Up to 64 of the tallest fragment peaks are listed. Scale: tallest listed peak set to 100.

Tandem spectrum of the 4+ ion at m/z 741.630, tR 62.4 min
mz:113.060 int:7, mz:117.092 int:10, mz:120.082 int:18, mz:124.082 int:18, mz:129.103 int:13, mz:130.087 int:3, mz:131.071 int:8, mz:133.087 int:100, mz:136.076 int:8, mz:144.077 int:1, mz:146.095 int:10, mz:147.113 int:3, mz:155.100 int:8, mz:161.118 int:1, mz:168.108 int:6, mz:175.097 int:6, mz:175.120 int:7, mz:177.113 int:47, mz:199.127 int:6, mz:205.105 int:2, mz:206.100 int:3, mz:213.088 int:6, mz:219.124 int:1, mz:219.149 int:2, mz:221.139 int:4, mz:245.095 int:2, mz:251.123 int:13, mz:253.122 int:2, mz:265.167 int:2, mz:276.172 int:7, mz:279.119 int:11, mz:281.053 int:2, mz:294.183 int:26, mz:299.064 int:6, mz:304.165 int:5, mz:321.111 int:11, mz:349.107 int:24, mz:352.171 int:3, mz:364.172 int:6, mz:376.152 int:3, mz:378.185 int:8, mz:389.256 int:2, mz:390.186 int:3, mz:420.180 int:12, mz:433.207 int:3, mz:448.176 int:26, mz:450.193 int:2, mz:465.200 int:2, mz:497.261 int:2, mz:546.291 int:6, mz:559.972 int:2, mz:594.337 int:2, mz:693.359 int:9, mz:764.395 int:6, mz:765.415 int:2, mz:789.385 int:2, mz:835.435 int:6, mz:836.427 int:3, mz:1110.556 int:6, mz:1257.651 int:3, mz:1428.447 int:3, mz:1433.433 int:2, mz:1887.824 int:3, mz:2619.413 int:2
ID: MFVFKITTTKQQDHFFQAAFLEER with an M+1 precursor
Certainty: 0.50
Other contenders: MFVFKITTTKQQ(deam)DHFFQAAFLEER - 0.20; MFVFKITTTKQ(deam)QDHFFQAAFLEER - 0.15
Protein match: Pleckstrin (PLEK, P08567); Organism: Homo sapiens; Neutral mass: 2962.491 Da (M+1 peak)
Interpreted peaks (best match):
mz:113.060 int:7 ?, mz:117.092 int:10 ?, mz:120.082 int:18 imm. F, mz:124.082 int:18 ?, mz:129.103 int:13 ?, mz:130.087 int:3 ?, mz:131.071 int:8 ?, mz:133.087 int:100 ?, mz:136.076 int:8 ?, mz:144.077 int:1 ?, mz:146.095 int:10 ?, mz:147.113 int:3 ?, mz:155.100 int:8 ?, mz:161.118 int:1 ?, mz:168.108 int:6 ?, mz:175.097 int:6 ?, mz:175.120 int:7 y1+, mz:177.113 int:47 ?, mz:199.127 int:6 ?, mz:205.105 int:2 ?, mz:206.100 int:3 ?, mz:213.088 int:6 ?, mz:219.124 int:1 ?, mz:219.149 int:2 ?, mz:221.139 int:4 ?, mz:245.095 int:2 ?, mz:251.123 int:13 a2+, mz:253.122 int:2 ?, mz:265.167 int:2 ?, mz:276.172 int:7 ?, mz:279.119 int:11 b2+, mz:281.053 int:2 ?, mz:294.183 int:26 ?, mz:299.064 int:6 ?, mz:304.165 int:5 y2+, mz:321.111 int:11 ?, mz:349.107 int:24 ?, mz:352.171 int:3 ?, mz:364.172 int:6 ?, mz:376.152 int:3 ?, mz:378.185 int:8 b3+, mz:389.256 int:2 ?, mz:390.186 int:3 ?, mz:420.180 int:12 ?, mz:433.207 int:3 y3+, mz:448.176 int:26 ?, mz:450.193 int:2 ?, mz:465.200 int:2 ?, mz:497.261 int:2 ?, mz:546.291 int:6 y4+, mz:559.972 int:2 ?, mz:594.337 int:2 ?, mz:693.359 int:9 y5+, mz:764.395 int:6 y6+, mz:765.415 int:2 ?, mz:789.385 int:2 ?, mz:835.435 int:6 y7+, mz:836.427 int:3 ?, mz:1110.556 int:6 y9+, mz:1257.651 int:3 ?, mz:1428.447 int:3 ?, mz:1433.433 int:2 ?, mz:1887.824 int:3 ?, mz:2619.413 int:2 ?

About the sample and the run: The sample is from Homo sapiens. Digest: trypsin. Fragmentation technique: HCD.